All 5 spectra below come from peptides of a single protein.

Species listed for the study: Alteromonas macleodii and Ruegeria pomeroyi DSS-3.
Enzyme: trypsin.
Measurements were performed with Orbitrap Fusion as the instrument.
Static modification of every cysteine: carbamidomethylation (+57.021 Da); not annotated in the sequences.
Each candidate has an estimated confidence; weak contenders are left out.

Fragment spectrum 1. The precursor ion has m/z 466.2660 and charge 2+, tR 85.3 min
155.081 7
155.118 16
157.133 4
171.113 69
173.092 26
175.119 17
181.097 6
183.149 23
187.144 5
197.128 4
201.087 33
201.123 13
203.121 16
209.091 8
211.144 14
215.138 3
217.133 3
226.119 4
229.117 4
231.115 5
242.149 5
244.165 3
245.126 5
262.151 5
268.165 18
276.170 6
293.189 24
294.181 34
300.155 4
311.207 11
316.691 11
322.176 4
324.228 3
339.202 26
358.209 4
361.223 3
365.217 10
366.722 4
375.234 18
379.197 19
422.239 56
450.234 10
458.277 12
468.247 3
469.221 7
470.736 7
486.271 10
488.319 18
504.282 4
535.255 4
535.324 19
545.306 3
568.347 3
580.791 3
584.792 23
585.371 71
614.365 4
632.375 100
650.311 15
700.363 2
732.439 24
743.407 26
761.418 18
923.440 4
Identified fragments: y2 (294.181); y3 (365.217); y4 (422.239); y5 (535.324); y5++ (268.165); y6 (632.375); y6++ (316.691); y7 (761.418); b2 (171.113); b3 (300.155); y2-H2O (276.170); y7-H2O (743.407); b4-H2O (379.197); internal PL-CO (183.149); internal PL (211.144); internal LGA (242.149); internal PLGA (339.202); internal PLGAF (486.271)
Peptide: GLEPLGAFK (secure, 99%)

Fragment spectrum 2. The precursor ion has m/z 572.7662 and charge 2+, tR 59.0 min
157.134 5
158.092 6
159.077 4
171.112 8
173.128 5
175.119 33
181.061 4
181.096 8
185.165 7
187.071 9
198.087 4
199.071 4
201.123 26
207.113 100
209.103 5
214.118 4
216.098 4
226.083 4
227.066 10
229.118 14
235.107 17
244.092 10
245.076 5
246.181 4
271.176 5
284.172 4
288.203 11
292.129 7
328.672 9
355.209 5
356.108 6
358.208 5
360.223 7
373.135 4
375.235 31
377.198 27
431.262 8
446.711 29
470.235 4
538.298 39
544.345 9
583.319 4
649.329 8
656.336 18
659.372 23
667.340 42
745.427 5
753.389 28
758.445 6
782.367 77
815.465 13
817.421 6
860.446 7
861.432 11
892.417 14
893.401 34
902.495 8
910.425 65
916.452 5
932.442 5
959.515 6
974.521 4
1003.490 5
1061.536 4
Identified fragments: y1 (175.119); y2 (288.203); y3 (375.235); y4 (538.298); y5 (667.340); y6 (782.367); y7 (910.425); b2 (235.107); y1-NH3 (158.092); y2-NH3 (271.176); y3-NH3 (358.208); y5-H2O (649.329); y7-H2O (892.417); y7-NH3 (893.401); y7-H2O++ (446.711); a2 (207.113); internal SL-CO (173.128); internal SL (201.123); internal QD-CO (216.098); internal DE-H2O (227.066); internal QD (244.092); internal DE (245.076); internal YQ (292.129); internal QDE (373.135)
Peptide: AYQDEYSLR (secure, 99%)

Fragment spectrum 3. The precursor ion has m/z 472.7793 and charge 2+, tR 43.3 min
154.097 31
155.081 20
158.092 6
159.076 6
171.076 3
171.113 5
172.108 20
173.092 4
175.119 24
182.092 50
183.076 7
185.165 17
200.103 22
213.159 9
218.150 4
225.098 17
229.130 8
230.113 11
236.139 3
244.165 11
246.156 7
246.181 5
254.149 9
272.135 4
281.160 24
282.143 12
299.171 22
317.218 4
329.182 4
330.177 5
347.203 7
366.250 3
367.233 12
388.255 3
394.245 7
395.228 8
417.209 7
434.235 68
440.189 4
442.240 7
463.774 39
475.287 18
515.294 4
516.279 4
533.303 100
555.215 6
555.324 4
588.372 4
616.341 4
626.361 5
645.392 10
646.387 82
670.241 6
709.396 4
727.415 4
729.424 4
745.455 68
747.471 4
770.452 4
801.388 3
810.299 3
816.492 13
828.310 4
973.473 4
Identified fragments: y1 (175.119); y2 (246.156); y3 (347.203); y4 (434.235); y5 (533.303); y6 (646.387); y7 (745.455); y8 (816.492); b2 (200.103); b3 (299.171); y1-NH3 (158.092); y2-NH3 (229.130); y3-NH3 (330.177); y4-NH3 (417.209); y5-H2O (515.294); y5-NH3 (516.279); b2-H2O (182.092); b2-NH3 (183.076); b3-H2O (281.160); b3-NH3 (282.143); b4-H2O (394.245); b4-NH3 (395.228); a2 (172.108); p-H2O++ (463.774); internal TA-H2O (155.081); internal AV (171.113); internal TA (173.092); internal VI-CO (185.165); internal VI (213.159)
Peptide: QAVIVSTAR (secure, 99%)
Probable co-eluting peptide: SHGSADDTGISAAVK/3 at m/z 472.56, with b2 (225.098); y2 (246.181); y3 (317.218); y4 (388.255); b5 (440.189); y5 (475.287); b6 (555.215); y6 (588.372); y7 (645.392); b7 (670.241); b9 (828.310)

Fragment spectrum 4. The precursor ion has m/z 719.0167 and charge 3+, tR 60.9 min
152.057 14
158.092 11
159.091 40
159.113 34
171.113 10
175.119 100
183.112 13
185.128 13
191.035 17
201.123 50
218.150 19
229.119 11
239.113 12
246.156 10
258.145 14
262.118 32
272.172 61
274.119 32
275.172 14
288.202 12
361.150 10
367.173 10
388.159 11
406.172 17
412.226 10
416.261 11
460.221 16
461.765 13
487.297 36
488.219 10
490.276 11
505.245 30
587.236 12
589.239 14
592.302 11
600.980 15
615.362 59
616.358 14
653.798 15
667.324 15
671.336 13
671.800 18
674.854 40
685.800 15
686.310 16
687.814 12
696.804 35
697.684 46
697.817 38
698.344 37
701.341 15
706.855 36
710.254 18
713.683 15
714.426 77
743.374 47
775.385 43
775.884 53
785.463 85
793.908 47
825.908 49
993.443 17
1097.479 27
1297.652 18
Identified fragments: y1 (175.119); y2 (246.156); y4 (416.261); y5 (487.297); y6 (615.362); y7 (714.426); y8 (785.463); y9++ (461.765); y10++ (490.276); y12++ (592.302); y15++ (706.855); y16++ (775.385); y17++ (825.908); b4 (406.172); b5 (505.245); b14++ (685.800); y1-NH3 (158.092); y15-CH4SO++ (674.854); y15-NH3++ (698.344); y17-CH4SO++ (793.908); b3-H2O (274.119); b4-H2O (388.159); b5-NH3 (488.219); p-CH4SO+++ (697.684); internal AV (171.113); internal VT-H2O (183.112); internal VT (201.123); internal TH (239.113); internal FN (262.118); internal THGA (367.173); y16++ M+1 (775.884)
Peptide: GSFNVTHGATM(ox)GGHAVQAAVAR (secure, 99%)

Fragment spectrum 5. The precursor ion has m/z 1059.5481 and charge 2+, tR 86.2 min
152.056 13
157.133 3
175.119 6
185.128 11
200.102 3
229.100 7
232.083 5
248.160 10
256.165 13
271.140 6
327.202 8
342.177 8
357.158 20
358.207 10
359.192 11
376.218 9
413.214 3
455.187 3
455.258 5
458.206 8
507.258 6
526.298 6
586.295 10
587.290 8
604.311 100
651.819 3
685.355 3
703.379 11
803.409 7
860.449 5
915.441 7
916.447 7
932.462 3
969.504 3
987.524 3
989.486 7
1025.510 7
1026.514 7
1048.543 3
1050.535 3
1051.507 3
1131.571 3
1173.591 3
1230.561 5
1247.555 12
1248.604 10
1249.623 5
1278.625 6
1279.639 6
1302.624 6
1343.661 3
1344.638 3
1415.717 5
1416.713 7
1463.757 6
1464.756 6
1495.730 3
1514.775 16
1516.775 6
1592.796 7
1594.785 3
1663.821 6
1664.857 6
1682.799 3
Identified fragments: y2 (248.160); y3 (376.218); y4 (507.258); y5 (604.311); y6 (703.379); y10 (1131.571); y11 (1278.625); y13 (1463.757); y14 (1592.796); y15 (1663.821); b2 (185.128); b3 (256.165); b4 (327.202); b5 (455.258); b6 (526.298); b10 (987.524); b12 (1173.591); b12++ (587.290); b13 (1302.624); b13++ (651.819); b14 (1415.717); b15 (1514.775); y3-H2O (358.207); y3-NH3 (359.192); y5-H2O (586.295); b10-H2O (969.504); a2 (157.133); p-H2O++ (1050.535); internal AQ (200.102); internal PM (229.100); internal AAQ (271.140); internal AAAQ (342.177); internal PMQ (357.158); internal PMQT (458.206); y11 M+1 (1279.639); b14 M+1 (1416.713); y13 M+1 (1464.756)
Peptide: IAAAQAEGKFADEIVPMQTK (secure, 99%)

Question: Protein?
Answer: acetyl-CoA C-acyltransferase (SPO0773, Q5LVC9, Ruegeria pomeroyi).

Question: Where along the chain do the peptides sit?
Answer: QAVIVSTAR (3-11), GSFNVTHGATMGGHAVQAAVAR (20-41), AYQDEYSLR (162-170), IAAAQAEGKFADEIVPMQTK (175-194), GLEPLGAFK (267-275).

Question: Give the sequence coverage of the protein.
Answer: Covered residues: 69/391 (18%).